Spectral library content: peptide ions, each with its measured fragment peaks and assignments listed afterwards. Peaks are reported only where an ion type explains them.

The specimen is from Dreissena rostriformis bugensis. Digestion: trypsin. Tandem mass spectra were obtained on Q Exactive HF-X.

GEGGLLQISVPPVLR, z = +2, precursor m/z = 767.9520
171.112 7 internal GL
175.119 18 y1
187.071 7 b2
197.129 5 internal VP
201.124 11 internal IS
228.135 16 internal GGL
242.151 14 internal LQ
244.094 6 b3
288.206 6 y2
294.182 9 internal VPP
301.115 6 b4
311.173 6 internal QIS-H2O
329.183 6 internal QIS
341.219 6 internal GGLL
386.204 19 a5
396.187 8 b5-H2O
414.200 10 b5
484.327 5 y4
499.287 15 a6
509.273 5 b6-H2O
527.280 8 b6
564.352 13 y5-NH3
581.377 100 y5
655.332 8 b7
680.446 13 y6
750.409 6 b8-H2O
880.563 62 y8
991.587 11 y9-NH3
1008.620 64 y9
1121.715 31 y10
Probability correct: 99%

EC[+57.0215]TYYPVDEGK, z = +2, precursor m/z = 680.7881
102.055 17 a1
129.102 60 y1-H2O
130.086 14 y1-NH3
136.075 39 imm. Y
147.113 32 y1
204.134 13 y2
272.069 12 b2-H2O
290.080 11 b2
448.203 20 y4
644.324 100 y6
807.388 30 y7
Probability correct: 99%

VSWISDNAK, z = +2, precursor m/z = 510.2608
129.102 28 y1-H2O
130.086 9 y1-NH3
147.113 20 y1
159.091 100 imm. W
159.113 31 a2
169.097 5 b2-H2O
187.107 21 b2
200.141 6 y2-H2O
201.123 8 y2-NH3
218.150 10 y2
246.124 18 internal SW-CO
256.108 4 internal SW-H2O
272.175 31 internal WI-CO
274.118 25 internal SW
300.169 5 internal WI
315.165 9 y3-NH3
317.107 8 internal SDN
332.192 23 y3
355.176 18 b3-H2O
387.204 3 internal SWI
388.145 14 internal SDNA
408.696 11 y7-NH3^2+
430.193 6 y4-NH3
447.219 15 y4
486.266 3 b4
516.242 5 y5-H2O
517.225 8 y5-NH3
534.250 93 y5
629.324 4 y6-H2O
630.312 4 y6-NH3
647.333 77 y6
833.414 27 y7
902.438 5 y8-H2O
920.442 27 y8
Probability correct: 99%

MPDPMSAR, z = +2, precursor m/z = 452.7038
104.053 27 imm. M
158.092 9 y1-NH3
175.119 41 y1
281.144 16 y5^2+
561.280 100 y5
773.358 14 y7
Probability correct: 95%